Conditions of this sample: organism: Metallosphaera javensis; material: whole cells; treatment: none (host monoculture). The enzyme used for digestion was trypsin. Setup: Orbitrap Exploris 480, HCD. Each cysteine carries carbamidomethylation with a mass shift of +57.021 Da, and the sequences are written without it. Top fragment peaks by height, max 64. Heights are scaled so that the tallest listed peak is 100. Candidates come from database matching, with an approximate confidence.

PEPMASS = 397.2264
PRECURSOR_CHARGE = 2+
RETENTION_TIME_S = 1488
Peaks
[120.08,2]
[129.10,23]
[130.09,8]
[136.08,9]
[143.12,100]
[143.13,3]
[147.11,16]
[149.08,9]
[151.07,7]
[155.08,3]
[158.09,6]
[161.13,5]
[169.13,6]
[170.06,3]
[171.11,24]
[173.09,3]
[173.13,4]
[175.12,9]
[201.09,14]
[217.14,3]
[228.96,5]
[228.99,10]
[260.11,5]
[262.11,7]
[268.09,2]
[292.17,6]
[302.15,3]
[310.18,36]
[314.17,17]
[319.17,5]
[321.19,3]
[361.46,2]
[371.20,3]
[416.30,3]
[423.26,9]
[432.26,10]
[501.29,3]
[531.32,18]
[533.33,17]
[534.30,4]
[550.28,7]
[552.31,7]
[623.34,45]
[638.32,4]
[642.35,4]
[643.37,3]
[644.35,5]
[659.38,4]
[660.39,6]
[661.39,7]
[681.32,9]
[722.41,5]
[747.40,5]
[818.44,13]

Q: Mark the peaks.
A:
147.11: y1 +K
310.18: y2 +Y
423.26: y3 +I
552.31: y4 +E
623.34: y5 +A
722.41: y6 +V
171.11: b2 +AV
129.10: y1-H2O
130.09: y1-NH3
292.17: y2-H2O
534.30: y4-H2O
143.12: a2
173.09: internal AE-CO
201.09: internal AE
314.17: internal AEI
136.08: Imm-Y

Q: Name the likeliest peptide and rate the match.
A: AVAEIYK (99%)
Likely also present: LSGIASEDKIR (3+), giving y1 175.12, y3 416.30, y4 531.32, y6 747.40, y7 818.44